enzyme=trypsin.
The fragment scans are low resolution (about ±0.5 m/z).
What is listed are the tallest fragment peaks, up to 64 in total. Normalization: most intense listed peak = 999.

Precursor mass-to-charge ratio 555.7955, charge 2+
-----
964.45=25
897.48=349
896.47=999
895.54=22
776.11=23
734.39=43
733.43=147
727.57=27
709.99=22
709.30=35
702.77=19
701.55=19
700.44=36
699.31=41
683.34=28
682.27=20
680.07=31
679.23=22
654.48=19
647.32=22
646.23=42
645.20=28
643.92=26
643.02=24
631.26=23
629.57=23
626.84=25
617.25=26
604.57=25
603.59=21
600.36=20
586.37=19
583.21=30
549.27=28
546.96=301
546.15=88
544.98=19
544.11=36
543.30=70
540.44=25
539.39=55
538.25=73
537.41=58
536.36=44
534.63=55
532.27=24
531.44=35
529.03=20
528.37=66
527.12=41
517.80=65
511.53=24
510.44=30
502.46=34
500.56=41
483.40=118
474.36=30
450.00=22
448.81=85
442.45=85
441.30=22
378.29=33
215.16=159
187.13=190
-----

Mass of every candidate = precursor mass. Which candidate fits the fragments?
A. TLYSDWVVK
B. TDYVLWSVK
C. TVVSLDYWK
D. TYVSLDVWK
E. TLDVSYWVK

Answer: A (TLYSDWVVK).

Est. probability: 0.95
Assigned peaks: 896.47 -> y7, 897.48 -> y7 13C, 546.96 -> precursor-H2O(2+), 187.13 -> a2, 215.16 -> b2, 733.43 -> y6, 448.81 -> y7(2+), 734.39 -> y6 13C, 646.23 -> y5, 531.44 -> y4, 378.29 -> b3, 964.45 -> b8, 647.32 -> y5 13C